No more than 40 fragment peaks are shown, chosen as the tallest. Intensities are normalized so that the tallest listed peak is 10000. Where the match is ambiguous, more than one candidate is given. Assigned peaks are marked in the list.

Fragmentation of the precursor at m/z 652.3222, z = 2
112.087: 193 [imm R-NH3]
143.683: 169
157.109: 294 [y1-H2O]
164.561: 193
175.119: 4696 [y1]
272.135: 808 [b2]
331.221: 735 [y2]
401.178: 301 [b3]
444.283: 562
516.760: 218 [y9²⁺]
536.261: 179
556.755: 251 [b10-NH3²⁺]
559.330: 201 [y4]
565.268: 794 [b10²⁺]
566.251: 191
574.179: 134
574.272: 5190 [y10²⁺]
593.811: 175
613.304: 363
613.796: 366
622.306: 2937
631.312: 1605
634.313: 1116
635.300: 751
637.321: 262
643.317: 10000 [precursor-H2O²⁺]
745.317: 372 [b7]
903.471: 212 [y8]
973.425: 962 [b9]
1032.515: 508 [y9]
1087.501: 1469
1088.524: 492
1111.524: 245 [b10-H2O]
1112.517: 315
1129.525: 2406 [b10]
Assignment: RDEASGEVERR (high)
Molecular formula: C50H86N20O21; Intensity explained: 72%; Cleavages seen: 6 of 10; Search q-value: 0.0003; From protein: CDC48 cell division cycle protein family member (MMP0176, Q6M0U2); Position in protein: 286-296; Species: Methanococcus maripaludis; Neutral mass: 1302.630 Da; Residues the ladder does not order: A4-E7, V8-E9

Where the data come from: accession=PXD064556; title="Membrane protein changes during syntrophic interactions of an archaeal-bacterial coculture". The study's record names Nitratidesulfovibrio vulgaris str. Hildenborough and Methanococcus maripaludis S2. Experimental condition: treatment: monoculture; material: whole cells; medium: CCMA medium, anaerobic, 37 °C; time: stationary phase. Digest: trypsin. Spectra were recorded on Orbitrap Exploris 480 using HCD fragmentation.